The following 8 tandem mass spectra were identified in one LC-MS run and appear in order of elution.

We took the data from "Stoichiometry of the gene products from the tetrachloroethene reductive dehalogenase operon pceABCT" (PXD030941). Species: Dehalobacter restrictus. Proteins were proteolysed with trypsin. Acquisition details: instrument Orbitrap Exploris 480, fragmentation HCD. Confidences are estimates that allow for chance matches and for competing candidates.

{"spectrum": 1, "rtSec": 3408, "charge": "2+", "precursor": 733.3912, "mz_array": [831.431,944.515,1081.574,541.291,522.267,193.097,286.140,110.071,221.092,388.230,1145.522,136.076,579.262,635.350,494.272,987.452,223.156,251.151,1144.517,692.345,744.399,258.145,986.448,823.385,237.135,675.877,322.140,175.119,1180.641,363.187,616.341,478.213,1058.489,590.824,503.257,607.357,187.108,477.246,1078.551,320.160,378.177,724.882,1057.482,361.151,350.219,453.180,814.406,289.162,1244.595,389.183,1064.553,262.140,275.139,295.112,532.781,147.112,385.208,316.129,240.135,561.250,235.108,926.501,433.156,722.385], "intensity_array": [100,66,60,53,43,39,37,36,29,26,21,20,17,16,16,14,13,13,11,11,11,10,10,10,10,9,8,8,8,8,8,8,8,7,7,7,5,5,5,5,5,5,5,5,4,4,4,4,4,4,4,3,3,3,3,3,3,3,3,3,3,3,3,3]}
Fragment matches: y(1)+ +R at 175.119, y(2)+ +N at 289.162, y(3)+ +V at 388.230, y(4)+ +D at 503.257, y(5)+ +L at 616.341, y(6)+ +Q at 744.399, y(7)+ +S at 831.431, y(8)+ +I at 944.515, y(9)+ +H at 1081.574, y(9)++ at 541.291, y(10)+ +V at 1180.641, y(10)++ at 590.824, y(12)++ +GL at 675.877, b(3)+ +DGL at 286.140, b(4)+ +V at 385.208, b(5)+ +H at 522.267, b(6)+ +I at 635.350, b(7)+ +S at 722.385, b(10)+ +QLD at 1078.551, y(7)-NH3+ at 814.406, y(8)-H2O+ at 926.501, y(9)-NH3+ at 1064.553, y(9)-NH3++ at 532.781, a(3)+ at 258.145, a(5)+ at 494.272, a(6)+ at 607.357, precursor-NH3++ at 724.882, HI-CO internal at 223.156, VH internal at 237.135, HI internal at 251.151, LVH internal at 350.219, immonium H at 110.071
Top hit: DGLVHISQLDVNR
P(correct): 0.99
Other possibilities: none close
Likely co-fragmented peptide: GYVSAYMITDTDK (2+), giving y(1)+ at 147.112, b(2)+ at 221.092, y(2)+ at 262.140, b(3)+ at 320.160, y(3)+ at 363.187, y(4)+ at 478.213, y(5)+ at 579.262, y(6)+ at 692.345, y(7)+ at 823.385, y(8)+ at 986.448, y(9)+ at 1057.482, y(10)+ at 1144.517

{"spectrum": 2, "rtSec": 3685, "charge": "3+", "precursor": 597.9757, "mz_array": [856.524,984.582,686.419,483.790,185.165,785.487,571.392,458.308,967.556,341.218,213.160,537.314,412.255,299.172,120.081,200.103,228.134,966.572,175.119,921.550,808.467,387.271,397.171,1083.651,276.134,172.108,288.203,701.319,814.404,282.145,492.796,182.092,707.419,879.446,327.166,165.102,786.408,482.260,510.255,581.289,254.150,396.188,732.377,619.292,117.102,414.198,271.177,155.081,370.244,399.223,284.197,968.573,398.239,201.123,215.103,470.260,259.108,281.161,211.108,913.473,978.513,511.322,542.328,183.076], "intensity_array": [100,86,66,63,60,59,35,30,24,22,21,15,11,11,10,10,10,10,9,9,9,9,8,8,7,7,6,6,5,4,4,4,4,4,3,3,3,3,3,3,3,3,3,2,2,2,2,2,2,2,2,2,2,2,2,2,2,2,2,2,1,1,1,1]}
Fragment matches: y(5)+ at 619.292, y(6)+ +I at 732.377, y(7)+ +F at 879.446, y(8)+ +V at 978.513, b(6)+ at 701.319, b(7)+ +I at 814.404, b(8)+ +V at 913.473, a(7)+ at 786.408, immonium F at 120.081
Top hit: RTEQEGIVFIDEIDK
P(correct): 0.90
Other possibilities: none close
Likely co-fragmented peptide: IVQAVDIAVIR (2+), giving y(1)+ at 175.119, b(2)+ at 213.160, y(2)+ at 288.203, b(3)+ at 341.218, y(3)+ at 387.271, b(4)+ at 412.255, y(4)+ at 458.308, b(5)+ at 511.322, y(5)+ at 571.392, y(6)+ at 686.419, y(7)+ at 785.487, y(8)+ at 856.524, y(9)+ at 984.582, y(10)+ at 1083.651

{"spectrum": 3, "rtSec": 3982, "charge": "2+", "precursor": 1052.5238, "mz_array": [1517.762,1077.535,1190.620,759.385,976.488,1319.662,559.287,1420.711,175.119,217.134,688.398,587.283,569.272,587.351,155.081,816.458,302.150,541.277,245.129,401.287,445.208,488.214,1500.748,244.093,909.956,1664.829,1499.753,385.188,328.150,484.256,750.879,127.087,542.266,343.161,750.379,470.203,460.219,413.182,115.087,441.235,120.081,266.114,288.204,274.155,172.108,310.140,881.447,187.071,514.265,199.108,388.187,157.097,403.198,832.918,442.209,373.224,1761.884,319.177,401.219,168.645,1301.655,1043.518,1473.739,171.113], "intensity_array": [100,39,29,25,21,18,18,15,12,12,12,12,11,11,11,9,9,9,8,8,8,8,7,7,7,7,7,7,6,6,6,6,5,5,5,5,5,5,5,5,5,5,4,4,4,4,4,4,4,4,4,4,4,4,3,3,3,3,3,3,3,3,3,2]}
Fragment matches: y(1)+ +R at 175.119, y(2)+ +I at 288.204, y(3)+ +L at 401.287, y(5)+ +GE at 587.351, y(6)+ +T at 688.398, y(7)+ +Q at 816.458, y(8)+ +C[Carbamidomethyl] at 976.488, y(9)+ +T at 1077.535, y(10)+ +L at 1190.620, y(11)+ +E at 1319.662, y(12)+ +T at 1420.711, y(13)+ +P at 1517.762, y(13)++ at 759.385, y(14)+ +F at 1664.829, y(14)++ at 832.918, y(15)+ +P at 1761.884, y(15)++ at 881.447, y(16)++ +G at 909.956, b(2)+ +VG at 157.097, b(4)+ +EG at 343.161, b(6)+ +PF at 587.283, y(11)-H2O+ at 1301.655, y(13)-H2O+ at 1499.753, y(13)-NH3+ at 1500.748, y(13)-H2O++ at 750.379, b(6)-H2O+ at 569.272, a(6)+ at 559.287, precursor-H2O++ at 1043.518, GP-CO internal at 127.087, GP internal at 155.081, PT-CO internal at 171.113, GE internal at 187.071, PT internal at 199.108, PF-CO internal at 217.134, GEG internal at 244.093, PF internal at 245.129, GPF internal at 302.150, PTE-H2O internal at 310.140, PTE internal at 328.150, PTEL internal at 441.235, immonium F at 120.081, y(13)-H2O++ isotope at 750.879
Top hit: VGEGPFPTELTC[Carbamidomethyl]QTGELIR
P(correct): 0.99
Other possibilities: none close

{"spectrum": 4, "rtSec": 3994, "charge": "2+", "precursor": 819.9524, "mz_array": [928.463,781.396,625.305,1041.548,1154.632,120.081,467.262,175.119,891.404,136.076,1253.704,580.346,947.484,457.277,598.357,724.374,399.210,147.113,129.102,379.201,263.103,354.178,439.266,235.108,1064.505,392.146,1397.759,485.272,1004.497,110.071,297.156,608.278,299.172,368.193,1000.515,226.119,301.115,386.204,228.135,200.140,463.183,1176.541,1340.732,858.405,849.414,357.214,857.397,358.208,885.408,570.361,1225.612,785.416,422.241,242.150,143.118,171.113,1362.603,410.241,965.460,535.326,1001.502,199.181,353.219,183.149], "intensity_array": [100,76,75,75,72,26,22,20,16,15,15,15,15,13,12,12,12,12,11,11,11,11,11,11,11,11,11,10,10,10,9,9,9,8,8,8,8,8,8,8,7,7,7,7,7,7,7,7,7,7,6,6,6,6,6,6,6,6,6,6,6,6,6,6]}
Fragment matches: y(1)+ +R at 175.119, y(3)+ +HS at 399.210, y(5)+ +PE at 625.305, y(6)+ +V at 724.374, y(7)+ +G at 781.396, y(8)+ +F at 928.463, y(9)+ +L at 1041.548, y(10)+ +L at 1154.632, y(11)+ +V at 1253.704, y(12)+ +S at 1340.732, y(13)+ +G at 1397.759, b(3)+ +AGI at 242.150, b(4)+ +G at 299.172, b(5)+ +S at 386.204, b(6)+ +V at 485.272, b(7)+ +L at 598.357, y(5)-NH3+ at 608.278, b(5)-H2O+ at 368.193, b(6)-H2O+ at 467.262, b(7)-H2O+ at 580.346, a(5)+ at 358.208, a(6)+ at 457.277, a(7)+ at 570.361, GI-CO internal at 143.118, GI internal at 171.113, GIG internal at 228.135, IGSV internal at 357.214, immonium H at 110.071, immonium F at 120.081
Top hit: AGIGSVLLFGVPEHSR
P(correct): 0.99
Other possibilities: none close

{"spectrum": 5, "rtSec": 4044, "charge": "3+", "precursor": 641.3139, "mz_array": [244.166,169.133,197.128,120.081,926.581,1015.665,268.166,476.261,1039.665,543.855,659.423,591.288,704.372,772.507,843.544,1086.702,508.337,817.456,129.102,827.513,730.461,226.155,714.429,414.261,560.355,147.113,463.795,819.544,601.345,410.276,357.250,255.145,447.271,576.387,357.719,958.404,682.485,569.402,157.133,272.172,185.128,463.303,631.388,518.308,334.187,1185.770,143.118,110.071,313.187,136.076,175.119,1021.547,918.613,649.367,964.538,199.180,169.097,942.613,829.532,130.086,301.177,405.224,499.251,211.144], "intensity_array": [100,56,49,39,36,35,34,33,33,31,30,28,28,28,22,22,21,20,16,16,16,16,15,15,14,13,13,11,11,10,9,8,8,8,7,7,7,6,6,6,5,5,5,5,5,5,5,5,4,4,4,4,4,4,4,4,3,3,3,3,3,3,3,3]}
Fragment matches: y(1)+ +R at 175.119, y(2)+ +P at 272.172, y(4)+ +GF at 476.261, y(5)+ +D at 591.288, y(6)+ +L at 704.372, y(7)+ +L at 817.456, y(9)+ +GF at 1021.547, b(2)+ +LA at 185.128, b(3)+ +Q at 313.187, b(5)+ +AD at 499.251, b(9)+ at 958.404, y(2)-NH3+ at 255.145, a(2)+ at 157.133, immonium F at 120.081
Top hit: LAQADC[Carbamidomethyl]QNGFLLDGFPR
P(correct): 0.99
Other possibilities: none close

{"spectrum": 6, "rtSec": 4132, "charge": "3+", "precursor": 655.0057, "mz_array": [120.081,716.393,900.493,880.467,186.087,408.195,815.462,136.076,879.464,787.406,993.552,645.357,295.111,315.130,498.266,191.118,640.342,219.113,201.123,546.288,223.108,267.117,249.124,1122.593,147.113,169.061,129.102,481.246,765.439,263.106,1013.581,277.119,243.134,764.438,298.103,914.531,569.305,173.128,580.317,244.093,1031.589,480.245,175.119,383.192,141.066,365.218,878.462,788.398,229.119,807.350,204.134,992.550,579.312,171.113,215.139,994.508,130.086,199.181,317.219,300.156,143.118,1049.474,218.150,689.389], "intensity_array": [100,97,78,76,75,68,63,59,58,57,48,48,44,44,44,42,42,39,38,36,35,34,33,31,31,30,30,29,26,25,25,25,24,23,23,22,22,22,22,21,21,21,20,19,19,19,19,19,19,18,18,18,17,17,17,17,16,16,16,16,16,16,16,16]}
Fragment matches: y(1)+ +K at 147.113, y(2)+ +G at 204.134, y(3)+ +L at 317.219, y(5)+ +ND at 546.288, y(6)+ +V at 645.357, y(7)+ +A at 716.393, y(8)+ +V at 815.462, y(9)+ +V at 914.531, b(2)+ +AF at 219.113, b(8)+ at 807.350, b(10)+ +LE at 1049.474, y(1)-H2O+ at 129.102, y(1)-NH3+ at 130.086, a(2)+ at 191.118, immonium F at 120.081
Top hit: AFLESSGDLEVVAVNDLGK
P(correct): 0.99
Other possibilities: none close

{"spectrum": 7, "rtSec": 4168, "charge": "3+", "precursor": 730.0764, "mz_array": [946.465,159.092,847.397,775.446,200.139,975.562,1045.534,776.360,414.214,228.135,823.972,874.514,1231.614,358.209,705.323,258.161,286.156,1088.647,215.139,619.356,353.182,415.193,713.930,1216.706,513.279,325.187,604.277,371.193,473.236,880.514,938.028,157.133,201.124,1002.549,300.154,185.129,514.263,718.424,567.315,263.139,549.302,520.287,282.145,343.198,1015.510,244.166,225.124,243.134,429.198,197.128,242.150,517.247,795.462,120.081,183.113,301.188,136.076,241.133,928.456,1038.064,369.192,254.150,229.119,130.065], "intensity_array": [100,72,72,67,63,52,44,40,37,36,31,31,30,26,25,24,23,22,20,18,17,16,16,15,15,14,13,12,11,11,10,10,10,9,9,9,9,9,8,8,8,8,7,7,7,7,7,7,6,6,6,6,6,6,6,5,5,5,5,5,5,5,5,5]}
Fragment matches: y(11)+ at 1216.706, y(13)++ +PL at 713.930, y(14)++ +Y at 795.462, y(15)++ +G at 823.972, y(16)++ +I at 880.514, y(17)++ +D at 938.028, y(18)++ +E at 1002.549, y(19)++ +A at 1038.064, b(2)+ +LA at 185.129, b(4)+ +ED at 429.198, a(2)+ at 157.133, immonium Y at 136.076
Top hit: LAEDIGYPLIVRPSYVLGGR
P(correct): 0.90
Other possibilities: none close

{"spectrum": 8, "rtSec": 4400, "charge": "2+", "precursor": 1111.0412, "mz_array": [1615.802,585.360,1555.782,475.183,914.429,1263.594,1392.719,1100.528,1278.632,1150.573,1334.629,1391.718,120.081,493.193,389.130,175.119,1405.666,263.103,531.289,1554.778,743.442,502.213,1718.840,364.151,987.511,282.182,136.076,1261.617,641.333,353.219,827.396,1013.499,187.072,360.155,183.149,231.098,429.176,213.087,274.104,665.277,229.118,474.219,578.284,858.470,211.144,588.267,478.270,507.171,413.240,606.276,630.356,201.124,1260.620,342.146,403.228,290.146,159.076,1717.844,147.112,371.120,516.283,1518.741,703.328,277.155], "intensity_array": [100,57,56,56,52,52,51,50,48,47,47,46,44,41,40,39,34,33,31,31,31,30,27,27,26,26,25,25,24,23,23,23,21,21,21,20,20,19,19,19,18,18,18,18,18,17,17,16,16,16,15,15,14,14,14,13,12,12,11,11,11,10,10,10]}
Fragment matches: y(1)+ +K at 147.112, y(4)+ +SMI at 478.270, y(5)+ +Y at 641.333, y(7)+ +GE at 827.396, y(8)+ +S at 914.429, y(9)+ +V at 1013.499, y(10)+ +S at 1100.528, y(11)+ +Y at 1263.594, y(12)+ +A at 1334.629, y(13)+ +A at 1405.666, y(14)+ +L at 1518.741, y(15)+ +P at 1615.802, b(2)+ +ET at 231.098, b(4)+ +FD at 493.193, b(5)+ +L at 606.276, b(6)+ +P at 703.328, b(2)-H2O+ at 213.087, b(3)-H2O+ at 360.155, b(4)-H2O+ at 475.183, b(5)-H2O+ at 588.267, a(5)+ at 578.284, GE-CO internal at 159.076, LP-CO internal at 183.149, GE internal at 187.072, DL-CO internal at 201.124, LP internal at 211.144, DL internal at 229.118, FD internal at 263.103, SGE internal at 274.104, PLA internal at 282.182, PLAA internal at 353.219, TFD internal at 364.151, PLAAY internal at 516.283, immonium F at 120.081, immonium Y at 136.076
Top hit: ETFDLPLAAYSVSGEYSMIK
P(correct): 0.99
Other possibilities: none close